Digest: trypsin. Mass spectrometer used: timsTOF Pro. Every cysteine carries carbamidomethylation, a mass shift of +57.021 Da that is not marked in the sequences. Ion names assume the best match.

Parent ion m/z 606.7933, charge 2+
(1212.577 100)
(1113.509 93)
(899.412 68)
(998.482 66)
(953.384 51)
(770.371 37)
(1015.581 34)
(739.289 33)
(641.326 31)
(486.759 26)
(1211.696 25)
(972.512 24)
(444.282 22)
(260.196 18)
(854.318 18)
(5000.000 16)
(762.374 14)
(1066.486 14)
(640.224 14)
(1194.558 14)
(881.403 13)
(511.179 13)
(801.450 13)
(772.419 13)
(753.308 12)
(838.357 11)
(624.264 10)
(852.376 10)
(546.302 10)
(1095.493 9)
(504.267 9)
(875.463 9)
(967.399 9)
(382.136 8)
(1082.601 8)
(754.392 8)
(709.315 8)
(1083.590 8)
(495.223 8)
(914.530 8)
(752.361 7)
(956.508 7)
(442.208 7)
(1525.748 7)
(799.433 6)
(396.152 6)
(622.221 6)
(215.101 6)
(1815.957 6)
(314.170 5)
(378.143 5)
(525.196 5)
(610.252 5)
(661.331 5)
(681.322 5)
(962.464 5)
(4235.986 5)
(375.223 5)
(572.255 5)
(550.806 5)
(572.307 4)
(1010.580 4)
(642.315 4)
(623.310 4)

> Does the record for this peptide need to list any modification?
No, none.

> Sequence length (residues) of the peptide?
10 residues in total.

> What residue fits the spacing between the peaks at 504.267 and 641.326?
A difference of 137.059 is observed; it matches histidine (H), residue mass 137.059.

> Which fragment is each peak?
- 260.20: y2+ +IK
- 375.22: y3+ +D
- 504.27: y4+ +E
- 641.33: y5+ +H
- 770.37: y6+ +E
- 899.41: y7+ +E
- 998.48: y8+ +V
- 1113.51: y9+ +D
- 215.10: b2+ +VD
- 314.17: b3+ +V
- 572.26: b5+ +EE
- 709.32: b6+ +H
- 838.36: b7+ +E
- 953.38: b8+ +D
- 623.31: y5-H2O+
- 752.36: y6-H2O+
- 881.40: y7-H2O+
- 1095.49: y9-H2O+
- 681.32: a6+
- 1212.58: p+
- 378.14: int. EEH-H2O
- 382.14: int. HED
- 396.15: int. EEH
- 495.22: int. VEEH
- 511.18: int. EHED
- 525.20: int. EEHE

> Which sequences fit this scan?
{"VDVEEHEDIK": 0.99}